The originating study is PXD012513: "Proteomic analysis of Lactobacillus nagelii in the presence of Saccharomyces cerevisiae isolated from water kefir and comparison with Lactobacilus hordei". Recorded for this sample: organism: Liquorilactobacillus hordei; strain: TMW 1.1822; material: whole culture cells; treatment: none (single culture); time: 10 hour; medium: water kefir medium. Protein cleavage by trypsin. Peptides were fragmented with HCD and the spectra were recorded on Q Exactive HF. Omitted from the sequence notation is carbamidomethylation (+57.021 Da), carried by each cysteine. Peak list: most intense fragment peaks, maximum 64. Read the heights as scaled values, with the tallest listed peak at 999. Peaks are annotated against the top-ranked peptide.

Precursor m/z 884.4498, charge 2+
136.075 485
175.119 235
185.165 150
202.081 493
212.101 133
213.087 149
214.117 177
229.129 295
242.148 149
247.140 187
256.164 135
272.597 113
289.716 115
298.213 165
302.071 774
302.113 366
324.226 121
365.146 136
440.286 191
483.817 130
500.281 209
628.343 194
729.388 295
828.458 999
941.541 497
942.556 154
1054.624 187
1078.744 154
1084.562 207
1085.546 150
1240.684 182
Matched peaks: 175.119 y1 | 500.281 y4 | 628.343 y6 | 729.388 y7 | 828.458 y8 | 941.541 y9 | 1054.624 y10 | 1240.684 y12 | 202.081 b2 | 365.146 b3 | 298.213 internal ALI | 136.075 imm(Y)
What it could be: {"SNYYDALIVTGAPLDR": "99%"}
PTMs: none
Calculated mass: 1766.8839 Da
Intensity explained: 51%
Source protein: Homoserine O-acetyltransferase (metAA, A0A3Q8C967)
Residues: 82-97
Taxon: Liquorilactobacillus hordei
Residues whose order the peaks leave open: S1-N2, D5-A6, G11-A12, P13-D15